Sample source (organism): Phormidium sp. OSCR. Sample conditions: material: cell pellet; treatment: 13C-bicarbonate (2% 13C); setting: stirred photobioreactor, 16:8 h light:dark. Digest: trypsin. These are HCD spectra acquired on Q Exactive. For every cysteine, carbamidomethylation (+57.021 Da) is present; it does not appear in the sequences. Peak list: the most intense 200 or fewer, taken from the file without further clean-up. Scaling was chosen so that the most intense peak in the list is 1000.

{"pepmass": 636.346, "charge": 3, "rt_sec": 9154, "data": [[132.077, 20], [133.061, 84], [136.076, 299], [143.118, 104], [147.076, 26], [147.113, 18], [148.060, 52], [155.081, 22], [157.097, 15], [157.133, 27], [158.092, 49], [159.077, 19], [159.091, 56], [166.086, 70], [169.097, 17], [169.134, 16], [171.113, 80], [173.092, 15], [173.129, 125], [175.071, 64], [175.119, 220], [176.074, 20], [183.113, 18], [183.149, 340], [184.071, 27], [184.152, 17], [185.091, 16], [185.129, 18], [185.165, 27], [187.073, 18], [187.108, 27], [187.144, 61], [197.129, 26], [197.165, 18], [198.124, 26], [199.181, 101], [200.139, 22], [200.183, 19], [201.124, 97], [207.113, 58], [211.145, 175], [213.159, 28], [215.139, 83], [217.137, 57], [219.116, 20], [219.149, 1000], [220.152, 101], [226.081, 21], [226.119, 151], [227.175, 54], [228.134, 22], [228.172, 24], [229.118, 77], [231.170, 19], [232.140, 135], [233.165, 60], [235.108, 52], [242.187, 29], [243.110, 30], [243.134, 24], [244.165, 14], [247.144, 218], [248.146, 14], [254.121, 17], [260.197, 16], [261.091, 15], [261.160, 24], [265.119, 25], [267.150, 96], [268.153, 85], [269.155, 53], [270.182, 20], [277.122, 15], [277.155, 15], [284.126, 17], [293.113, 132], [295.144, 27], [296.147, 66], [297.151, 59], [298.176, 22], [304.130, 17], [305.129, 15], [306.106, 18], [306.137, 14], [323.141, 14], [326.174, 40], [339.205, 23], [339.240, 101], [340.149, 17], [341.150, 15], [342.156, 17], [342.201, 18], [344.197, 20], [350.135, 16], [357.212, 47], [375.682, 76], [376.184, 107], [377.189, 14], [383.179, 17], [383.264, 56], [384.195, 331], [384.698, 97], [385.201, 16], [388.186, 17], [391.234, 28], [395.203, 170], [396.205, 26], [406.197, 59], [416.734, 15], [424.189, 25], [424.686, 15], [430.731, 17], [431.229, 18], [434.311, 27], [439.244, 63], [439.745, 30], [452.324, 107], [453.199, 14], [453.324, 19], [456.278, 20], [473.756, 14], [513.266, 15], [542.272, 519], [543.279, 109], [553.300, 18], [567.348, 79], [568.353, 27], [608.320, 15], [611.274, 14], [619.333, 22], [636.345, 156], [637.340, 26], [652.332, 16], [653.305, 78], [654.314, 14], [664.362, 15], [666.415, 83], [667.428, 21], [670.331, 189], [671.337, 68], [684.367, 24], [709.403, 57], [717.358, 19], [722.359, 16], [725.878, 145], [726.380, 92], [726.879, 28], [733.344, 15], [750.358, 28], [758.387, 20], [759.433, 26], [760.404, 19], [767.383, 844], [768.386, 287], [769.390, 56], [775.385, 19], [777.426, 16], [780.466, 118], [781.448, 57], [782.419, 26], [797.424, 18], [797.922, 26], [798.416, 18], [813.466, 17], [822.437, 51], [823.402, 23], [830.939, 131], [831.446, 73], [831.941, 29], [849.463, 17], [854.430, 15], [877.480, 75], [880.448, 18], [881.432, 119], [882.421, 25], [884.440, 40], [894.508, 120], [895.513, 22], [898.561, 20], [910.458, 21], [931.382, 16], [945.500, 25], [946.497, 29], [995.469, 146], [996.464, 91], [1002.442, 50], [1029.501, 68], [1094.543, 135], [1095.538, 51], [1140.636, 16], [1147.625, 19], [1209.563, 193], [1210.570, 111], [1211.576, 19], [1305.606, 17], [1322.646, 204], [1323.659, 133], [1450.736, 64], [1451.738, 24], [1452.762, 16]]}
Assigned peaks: a(2) 219.149, y(6) 767.383, y(4) 542.272, int. PI-CO 183.149, y(6)++ 384.195, imm(Y) 136.076, y(6) iso1 768.386, y(1) 175.119, b(2) 247.144, y(11) 1322.646, y(10) 1209.563, y(5) 670.331, int. PI 211.145, y(3) 395.203, p+++ 636.345, int. PQ 226.119, y(8) 995.469, y(12)++ 725.878, y(9) 1094.543, y(2) 232.140, y(11) iso1 1323.659, y(14)++ 830.939, y(7) 881.432, y(10) iso1 1210.570, y(4) iso1 543.279, int. PIKL 452.324, int. PIK 339.240, a(2) iso1 220.152, int. LD-CO 201.124, y(6)++ iso1 384.698, y(12)++ iso1 726.380, y(8) iso1 996.464, int. PIKLDV 666.415, int. PIKLD 567.348, y(5)-NH3 653.305, int. LD 229.118, y(6)-NH3++ 375.682, y(14)++ iso1 831.446, y(5) iso1 671.337, y(12) 1450.736, y(6) iso2 769.390, y(14)-NH3++ 822.437, y(9) iso1 1095.538, y(1)-NH3 158.092, int. KLD 357.212, int. IK 242.187, y(14)++ iso2 831.941, y(6)-NH3 750.358, y(12)++ iso2 726.879, int. PIKLD iso1 568.353, y(3) iso1 396.205, int. PQ-CO 198.124, y(13)++ 782.419, y(12) iso1 1451.738, b(3) 344.197, int. KLDV 456.278, y(10) iso2 1211.576, y(12)-NH3++ 717.358, int. PIKL iso1 453.324, int. PI-CO iso1 184.152, y(6)++ iso2 385.201, b(10) 1140.636, y(5)-NH3 iso1 654.314, b(2) iso1 248.146
Peptide call: VFPIKLDVNNPQFYGR
Confidence: confident
Modified residues: none | Elemental formula: C90H135N23O23 | Calculated monoisotopic mass: 1906.0101 Da | Bonds covered: 14 of 15 | Order not fixed by the main ion series: V1-F2